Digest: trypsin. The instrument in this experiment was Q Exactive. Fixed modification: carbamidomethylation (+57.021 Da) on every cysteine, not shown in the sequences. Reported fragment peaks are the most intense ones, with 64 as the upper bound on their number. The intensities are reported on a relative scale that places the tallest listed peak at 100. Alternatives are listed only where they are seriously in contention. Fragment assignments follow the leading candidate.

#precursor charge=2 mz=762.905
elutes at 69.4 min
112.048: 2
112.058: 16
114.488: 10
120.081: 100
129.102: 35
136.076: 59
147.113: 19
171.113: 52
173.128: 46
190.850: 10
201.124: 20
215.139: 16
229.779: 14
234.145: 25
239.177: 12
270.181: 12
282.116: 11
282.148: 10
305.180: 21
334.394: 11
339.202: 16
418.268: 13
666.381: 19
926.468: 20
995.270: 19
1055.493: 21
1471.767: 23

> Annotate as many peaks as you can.
147.113 is y1 | 234.145 is y2 | 305.180 is y3 | 418.268 is y4 | 666.381 is y6 | 926.468 is y8 | 171.113 is b2 | 270.181 is b3 | 129.102 is y1-H2O | 339.202 is b4-H2O | 173.128 is int. SL-CO | 201.124 is int. SL | 215.139 is int. TL | 120.081 is imm F

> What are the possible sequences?
LGVSLEEMFTLASK - firm, 99%

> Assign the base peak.
The peak at m/z 120.081 is imm F: the immonium ion of phenylalanine.

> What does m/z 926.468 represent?
You are looking at y8 at m/z 926.468, which corresponds to the last 8 residues (EMFTLASK), charge 1+.

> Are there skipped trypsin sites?
Missed cleavages: none.

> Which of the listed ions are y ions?
y1, y2, y3, y4, y6 and y8.